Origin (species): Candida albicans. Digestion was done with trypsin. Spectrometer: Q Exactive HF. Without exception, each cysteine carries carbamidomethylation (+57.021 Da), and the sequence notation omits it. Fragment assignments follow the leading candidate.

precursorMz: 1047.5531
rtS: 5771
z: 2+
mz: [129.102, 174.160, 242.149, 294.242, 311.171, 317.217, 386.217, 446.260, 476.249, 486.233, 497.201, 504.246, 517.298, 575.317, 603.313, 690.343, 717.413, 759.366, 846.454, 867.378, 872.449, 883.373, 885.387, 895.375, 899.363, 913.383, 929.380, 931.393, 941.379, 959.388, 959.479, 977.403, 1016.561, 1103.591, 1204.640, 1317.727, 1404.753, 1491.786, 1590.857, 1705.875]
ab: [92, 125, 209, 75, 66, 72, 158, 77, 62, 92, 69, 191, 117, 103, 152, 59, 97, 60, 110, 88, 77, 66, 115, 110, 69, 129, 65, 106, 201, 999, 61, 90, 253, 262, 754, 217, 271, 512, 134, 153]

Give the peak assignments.
  129.10 y1-H2O
  242.15 b3
  317.22 y3
  446.26 y4
  476.25 a5
  486.23 b5-H2O
  504.25 b5
  517.30 y5
  575.32 a6
  603.31 b6
  690.34 b7
  717.41 y7
  759.37 b8-H2O
  846.45 y8
  872.45 b9-H2O
  1016.56 y10
  1103.59 y11
  1204.64 y12
  1317.73 y13
  1404.75 y14
  1491.79 y15
  1590.86 y16
  1705.88 y17

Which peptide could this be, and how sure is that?
  AGIFDVSSITSGIESLAEAVK 99%

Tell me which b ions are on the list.
b3, b5, b6 and b7.

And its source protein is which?
Cell surface mannoprotein MP65 (MP65, Q59XX2), residues 184 to 204.

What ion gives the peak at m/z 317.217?
Ion: y3. m/z: 317.217. Corresponds to the last 3 residues (AVK), charge 1+.